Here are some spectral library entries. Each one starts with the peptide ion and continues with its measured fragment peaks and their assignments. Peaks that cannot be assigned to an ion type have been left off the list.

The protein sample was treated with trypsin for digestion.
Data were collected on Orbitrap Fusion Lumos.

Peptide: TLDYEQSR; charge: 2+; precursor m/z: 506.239
- (101.07 : 7) immonium Q
- (158.09 : 4) y1-NH3
- (175.12 : 35) y1
- (187.14 : 82) a2
- (215.14 : 11) b2
- (330.17 : 5) b3
- (390.21 : 10) y3
- (519.25 : 10) y4
- (682.31 : 37) y5
- (779.33 : 4) y6-H2O
- (780.32 : 3) y6-NH3
- (797.34 : 100) y6
- (910.42 : 3) y7
Assignment confidence: 99%

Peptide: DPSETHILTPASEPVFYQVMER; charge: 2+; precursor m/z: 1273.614
- (110.07 : 10) immonium H
- (175.12 : 8) y1
- (223.15 : 7) internal HI-CO
- (239.11 : 8) internal TH
- (251.15 : 8) internal HI
- (352.20 : 9) internal THI
- (512.20 : 8) b5-H2O
- (530.21 : 12) b5
- (552.24 : 23) internal PSETH
- (639.27 : 25) a6
- (649.25 : 22) b6-H2O
- (665.32 : 22) internal PSETHI
- (667.27 : 48) b6
- (752.36 : 15) a7
- (762.34 : 7) b7-H2O
- (780.35 : 38) b7
- (825.39 : 7) y6
- (893.43 : 18) b8
- (972.46 : 7) y7
- (976.47 : 13) b9-H2O
- (994.48 : 12) b9
- (1168.58 : 40) y9
- (1297.62 : 6) y10
- (1384.65 : 9) y11
- (1455.69 : 6) y12
- (1552.74 : 100) y13
- (1653.79 : 36) y14
- (1766.89 : 15) y15
- (1767.88 : 23) y15 13C
- (2431.19 : 9) y21
Assignment confidence: 99%

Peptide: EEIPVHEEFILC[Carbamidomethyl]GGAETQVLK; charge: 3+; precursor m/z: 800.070
- (110.07 : 16) immonium H
- (120.08 : 30) immonium F
- (129.10 : 18) y1-H2O
- (133.04 : 23) immonium C(cam)
- (147.11 : 13) y1
- (231.10 : 15) a2
- (243.13 : 10) internal EI
- (259.09 : 33) b2
- (260.20 : 13) y2
- (275.08 : 11) internal C[Carbamidomethyl]GG
- (359.27 : 15) y3
- (372.18 : 10) b3
- (463.23 : 11) internal PVHE
- (543.22 : 9) internal HEEF
- (588.37 : 27) y5
- (592.27 : 25) internal PVHEE
- (705.35 : 12) b6
- (717.41 : 16) y6
- (739.34 : 37) internal PVHEEF
- (845.47 : 36) y8
- (902.49 : 100) y9
- (945.44 : 12) b8-H2O
- (963.43 : 30) b8
- (965.51 : 11) y17^2
- (1062.52 : 69) y10
- (1092.50 : 36) b9-H2O
- (1110.50 : 99) b9
- (1175.61 : 25) y11
- (1205.58 : 15) b10-H2O
- (1223.59 : 55) b10
Assignment confidence: 99%

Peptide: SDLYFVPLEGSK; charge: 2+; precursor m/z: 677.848
- (120.08 : 2) immonium F
- (136.08 : 17) immonium Y
- (175.07 : 3) a2
- (183.15 : 3) internal PL-CO
- (203.07 : 12) b2
- (211.14 : 3) internal PL
- (249.16 : 8) internal LY-CO
- (277.15 : 6) internal LY
- (283.14 : 5) internal YF-CO
- (288.15 : 3) a3
- (291.17 : 10) y3
- (311.14 : 6) internal YF
- (316.15 : 29) b3
- (340.19 : 9) internal PLE
- (397.21 : 3) internal PLEG
- (402.20 : 5) y4-H2O
- (420.21 : 12) y4
- (424.22 : 2) internal LYF
- (451.22 : 4) a4
- (479.21 : 4) b4
- (484.24 : 4) internal PLEGS
- (533.29 : 4) y5
- (612.34 : 7) y6-H2O
- (630.34 : 100) y6
- (711.40 : 2) y7-H2O
- (729.41 : 32) y7
- (876.48 : 45) y8
- (1039.54 : 21) y9
Assignment confidence: 99%

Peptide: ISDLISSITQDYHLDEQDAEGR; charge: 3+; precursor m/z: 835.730
- (173.13 : 16) a2
- (175.12 : 5) y1
- (199.18 : 7) internal LI-CO
- (201.12 : 25) b2
- (227.17 : 5) internal LI
- (229.12 : 7) internal DL
- (232.14 : 20) y2
- (288.16 : 7) a3
- (298.14 : 29) b3-H2O
- (316.15 : 100) b3
- (345.14 : 11) internal TQD
- (389.20 : 6) internal SSIT
- (401.24 : 32) a4
- (411.22 : 6) b4-H2O
- (429.23 : 32) b4
- (432.22 : 32) y4
- (547.25 : 8) y5
- (675.30 : 13) y6
- (804.35 : 32) y7
- (895.40 : 9) y15^2
- (919.37 : 52) y8
- (1032.46 : 55) y9
- (1169.52 : 65) y10
- (1332.58 : 39) y11
- (1447.60 : 24) y12
- (1558.64 : 11) y13-NH3
- (1575.66 : 9) y13
- (1676.71 : 48) y14
- (1876.82 : 23) y16
- (1945.84 : 19) y17-H2O
- (1963.86 : 83) y17
- (2058.93 : 6) y18-H2O
- (2076.95 : 25) y18
- (2305.05 : 7) y20
- (2392.07 : 7) y21
Assignment confidence: 99%

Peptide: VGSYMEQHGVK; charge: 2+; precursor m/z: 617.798
- (129.10 : 31) a2
- (130.09 : 13) y1-NH3
- (136.08 : 40) immonium Y
- (147.11 : 33) y1
- (157.10 : 25) b2
- (223.11 : 32) internal SY-CO
- (226.12 : 13) b3-H2O
- (244.13 : 21) b3
- (251.10 : 10) internal SY
- (303.20 : 23) y3
- (414.71 : 12) y7^2
- (440.26 : 24) y4
- (530.74 : 8) y9-H2O^2
- (697.36 : 61) y6
- (828.40 : 100) y7
- (989.42 : 14) b9
- (991.47 : 70) y8
- (1078.50 : 55) y9
- (1117.51 : 16) y10-H2O
- (1135.51 : 49) y10
Assignment confidence: 99%